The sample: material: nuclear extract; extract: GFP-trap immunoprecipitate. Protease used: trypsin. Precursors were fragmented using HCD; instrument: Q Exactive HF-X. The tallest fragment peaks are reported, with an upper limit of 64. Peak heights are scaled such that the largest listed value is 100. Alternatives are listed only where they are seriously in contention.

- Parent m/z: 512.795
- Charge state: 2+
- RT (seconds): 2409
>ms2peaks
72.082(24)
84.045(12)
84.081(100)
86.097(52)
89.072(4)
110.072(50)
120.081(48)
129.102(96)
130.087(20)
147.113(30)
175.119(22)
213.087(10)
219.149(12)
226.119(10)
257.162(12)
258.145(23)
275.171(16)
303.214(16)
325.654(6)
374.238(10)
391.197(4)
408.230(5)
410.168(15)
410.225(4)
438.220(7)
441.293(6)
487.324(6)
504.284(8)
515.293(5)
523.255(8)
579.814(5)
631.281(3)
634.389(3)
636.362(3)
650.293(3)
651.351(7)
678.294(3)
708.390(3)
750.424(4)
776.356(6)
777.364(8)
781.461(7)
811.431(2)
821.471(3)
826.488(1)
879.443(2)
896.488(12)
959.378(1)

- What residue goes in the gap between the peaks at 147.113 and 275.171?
  Here the gap is 128.058, a match for glutamine (Q) with its residue mass of 128.059.

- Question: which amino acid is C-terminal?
  Lysine (K).

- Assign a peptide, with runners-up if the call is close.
  - KDFFLVQK [99%]

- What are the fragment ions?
  immonium V at 72.082; immonium Q-NH3 at 84.045; immonium K-NH3 at 84.081; immonium L/I at 86.097; immonium F at 120.081; y1-H2O at 129.102; y1-NH3 at 130.087; y1 at 147.113; b2-H2O at 226.119; y2-H2O at 257.162; y2-NH3 at 258.145; y2 at 275.171; y3 at 374.238; b3 at 391.197; FFL internal at 408.230; DFF internal at 410.168; y4 at 487.324; parent-NH3²⁺ at 504.284; DFFL internal at 523.255; y5 at 634.389; b5 at 651.351; b6 at 750.424; y6 at 781.461; y7 at 896.488

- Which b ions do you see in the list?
  b3, b5 and b6.

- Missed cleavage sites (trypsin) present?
  1, C-terminal to K1.